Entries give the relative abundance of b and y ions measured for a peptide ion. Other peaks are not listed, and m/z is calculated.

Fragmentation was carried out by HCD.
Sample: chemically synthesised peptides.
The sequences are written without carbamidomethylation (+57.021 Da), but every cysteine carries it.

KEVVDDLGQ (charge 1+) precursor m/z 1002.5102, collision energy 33
147.076 11 y1
204.098 18 y2
258.145 40 b2
317.182 8 y3
357.213 66 b3
432.209 4 y4
456.282 67 b4
547.236 7 y5
571.309 86 b5
646.304 12 y6
686.336 100 b6
745.373 5 y7
799.420 71 b7
856.441 36 b8

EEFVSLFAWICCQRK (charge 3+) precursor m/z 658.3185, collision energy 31
147.113 46 y1
259.092 15 b2
634.805 38 y9^2+
691.347 33 y10^2+
734.863 100 y11^2+
751.334 13 y5
784.397 42 y12^2+
857.931 29 y13^2+
864.418 27 y6
1050.497 15 y7
1268.603 15 y9

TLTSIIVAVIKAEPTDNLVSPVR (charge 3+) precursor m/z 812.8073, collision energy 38
175.119 15 y1
215.139 75 b2
316.187 14 b3
371.240 14 y3
403.219 7 b4
458.272 27 y4
516.303 7 b5
549.301 3 y10^2+
557.341 21 y5
670.413 8 b13^2+
670.425 8 y6
713.388 16 y13^2+
769.930 8 y14^2+
784.468 42 y7
819.465 3 y15^2+
854.983 6 y16^2+
899.495 9 y8
904.517 5 y17^2+
961.060 4 y18^2+
1000.542 8 y9
1097.595 100 y10
1111.641 4 y21^2+
1226.638 34 y11
1297.675 67 y12
1425.770 35 y13
1538.854 20 y14
1637.922 8 y15
1708.959 5 y16

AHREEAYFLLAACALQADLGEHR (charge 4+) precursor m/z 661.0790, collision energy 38
175.119 91 y1
209.103 9 b2
312.148 11 b5^2+
312.178 61 y2
347.667 29 b6^2+
365.204 5 b3
429.199 61 b7^2+
441.220 15 y3
463.228 13 y8^2+
494.247 5 b4
498.242 48 y4
502.733 100 b8^2+
519.770 7 y9^2+
555.289 8 y10^2+
559.275 85 b9^2+
611.326 90 y5
615.817 37 b10^2+
623.290 26 b5
635.304 12 y11^2+
651.336 28 b11^2+
670.822 9 y12^2+
694.327 50 b6
706.341 22 y13^2+
726.353 53 y6
797.390 94 y7
819.425 15 y15^2+
857.390 72 b7
925.449 85 y8
1004.458 70 b8
1038.533 40 y9
1109.570 33 y10
1117.542 29 b9
1230.627 7 b10
1269.600 13 y11

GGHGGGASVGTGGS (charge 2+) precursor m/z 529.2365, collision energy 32
106.050 43 y1
163.071 57 y2
220.093 37 y3
252.109 41 b3
419.694 30 b11^2+
581.243 43 b8
680.311 100 b9
737.333 99 b10
838.380 32 b11
895.402 33 b12

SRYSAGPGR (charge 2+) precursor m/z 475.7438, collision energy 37
175.119 100 y1
244.140 18 b2
329.193 6 y3
386.215 31 y4
457.252 25 y5
544.284 60 y6
565.273 10 b5
622.294 74 b6
707.347 74 y7
776.369 17 b8

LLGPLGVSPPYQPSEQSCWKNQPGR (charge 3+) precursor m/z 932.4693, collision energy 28
175.119 2 y1
227.175 3 b2
232.140 1 y2
284.197 3 b3
329.193 10 y3
381.250 5 b4
457.252 3 y4
494.334 3 b5
551.355 4 b6
566.769 1 y9^2+
571.295 7 y5
630.799 1 y10^2+
650.424 5 b7
699.390 3 y6
737.456 3 b8
787.362 13 y13^2+
851.392 4 y14^2+
885.469 2 y7
981.450 14 y16^2+
1029.976 100 y17^2+
1045.500 2 y8
1073.492 46 y18^2+
1123.026 6 y19^2+
1132.532 3 y9
1151.537 15 y20^2+
1208.079 3 y21^2+
1222.683 1 b12
1256.605 1 y22^2+
1260.590 3 y10
1285.116 3 y23^2+
1389.633 1 y11
1476.665 1 y12
1573.718 16 y13
1701.776 1 y14
1864.839 1 y15
1961.892 1 y16

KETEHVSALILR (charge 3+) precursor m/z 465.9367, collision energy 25
175.119 7 y1
201.147 1 y3^2+
257.689 2 y4^2+
258.145 1 b2
288.203 6 y2
313.151 38 b5^2+
336.724 1 y6^2+
362.685 25 b6^2+
386.258 5 y7^2+
401.287 16 y3
406.201 15 b7^2+
441.719 9 b8^2+
454.787 7 y8^2+
488.235 5 b4
498.261 6 b9^2+
514.371 21 y4
519.309 2 y9^2+
554.803 2 b10^2+
569.833 14 y10^2+
585.408 29 y5
611.346 1 b11^2+
625.294 53 b5
634.354 33 y11^2+
672.440 100 y6
724.362 1 b6
771.509 12 y7
882.432 1 b8
908.568 1 y8
995.516 1 b9

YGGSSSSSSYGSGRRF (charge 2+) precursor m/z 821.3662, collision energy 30
221.092 23 b2
278.114 22 b3
322.187 23 y2
365.146 14 b4
465.233 11 y8^2+
639.297 12 y12^2+
711.324 15 y14^2+
738.827 100 b15^2+
739.835 45 y15^2+
929.459 12 y8
1190.555 14 y11

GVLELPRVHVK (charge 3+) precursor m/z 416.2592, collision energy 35
147.113 40 y1
157.097 30 b2
246.181 30 y2
270.181 3 b3
368.235 27 y6^2+
383.235 5 b7^2+
383.240 5 y3
424.777 43 y7^2+
489.298 51 y8^2+
545.840 100 y9^2+
609.361 5 b6
638.410 4 y5
735.462 66 y6
848.547 26 y7
977.589 12 y8

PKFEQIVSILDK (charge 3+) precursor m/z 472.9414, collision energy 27
147.113 6 y1
226.155 4 b2
244.658 1 y4^2+
251.637 1 b4^2+
262.140 17 y2
288.174 2 y5^2+
315.666 5 b5^2+
337.708 6 y6^2+
372.208 14 b6^2+
373.223 2 b3
375.224 25 y3
394.250 1 y7^2+
421.742 2 b7^2+
458.279 1 y8^2+
465.258 1 b8^2+
488.308 13 y4
502.266 3 b4
575.340 100 y5
596.335 1 y10^2+
630.325 21 b5
660.382 3 y11^2+
674.408 59 y6
743.409 31 b6
787.492 9 y7
842.477 3 b7
915.551 1 y8
929.509 2 b8
1042.593 1 b9
1044.594 1 y9

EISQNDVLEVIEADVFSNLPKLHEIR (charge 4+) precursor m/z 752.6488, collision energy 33
175.119 48 y1
243.134 87 b2
288.203 30 y2
417.246 8 y3
446.772 9 y7^2+
554.305 26 y4
603.851 21 y10^2+
667.389 20 y5
677.385 67 y11^2+
726.920 29 y12^2+
784.433 60 y13^2+
786.363 11 b7
819.952 100 y14^2+
884.473 76 y15^2+
892.536 63 y7
899.447 40 b8
1055.071 40 y18^2+
1206.695 21 y10

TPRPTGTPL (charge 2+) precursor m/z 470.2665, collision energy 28
132.102 1 y1
199.108 1 b2
229.155 100 y2
305.669 1 b6^2+
330.202 1 y3
355.209 3 b3
356.193 3 b7^2+
387.224 1 y4
404.719 3 b8^2+
419.743 1 y8^2+
452.262 1 b4
553.309 1 b5
585.324 1 y6
610.331 6 b6
711.378 82 b7
741.425 1 y7
838.478 1 y8

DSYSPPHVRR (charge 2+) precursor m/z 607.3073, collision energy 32
175.119 29 y1
332.704 11 y5^2+
366.130 7 b3
381.230 41 y6^2+
424.746 11 y7^2+
549.794 100 y9^2+
664.400 10 y5
761.453 12 y6
1039.496 8 b9